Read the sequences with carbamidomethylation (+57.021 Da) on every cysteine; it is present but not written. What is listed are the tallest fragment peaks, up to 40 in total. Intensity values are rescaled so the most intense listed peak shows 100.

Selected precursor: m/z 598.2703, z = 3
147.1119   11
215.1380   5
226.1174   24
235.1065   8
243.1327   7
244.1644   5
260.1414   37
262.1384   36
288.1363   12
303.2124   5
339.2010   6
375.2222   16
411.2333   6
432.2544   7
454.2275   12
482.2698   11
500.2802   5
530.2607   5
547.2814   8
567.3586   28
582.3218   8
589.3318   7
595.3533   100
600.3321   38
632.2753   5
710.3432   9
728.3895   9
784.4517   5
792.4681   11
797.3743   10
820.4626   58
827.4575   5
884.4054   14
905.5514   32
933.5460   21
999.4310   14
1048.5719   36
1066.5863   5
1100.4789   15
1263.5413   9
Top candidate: (carb)-MLLEYTDSSYDEKR
Probability correct: 80%
Also possible: none found
Observed mass: 1791.789 Da
Peak assignments: {"a2": 260.1414, "y9": 1100.4789, "y7": 884.4054, "y8": 999.4310, "b2": 288.1363, "y6": 797.3743, "y5": 710.3432, "y10": 1263.5413, "y4": 547.2814, "y3": 432.2544, "b4": 530.2607, "y10²⁺": 632.2753, "y2": 303.2124}

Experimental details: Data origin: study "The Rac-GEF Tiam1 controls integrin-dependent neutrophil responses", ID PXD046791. The analysed material came from Mus musculus. Conditions of this sample: material: neutrophils; treatment: fMLP; bait GST-Rac1-G15A; extract: GST-Rac1-G15A pull-down, high-pH reversed-phase fractions. Digestion of the proteins employed trypsin. Acquisition details: instrument Orbitrap Fusion Lumos, fragmentation HCD.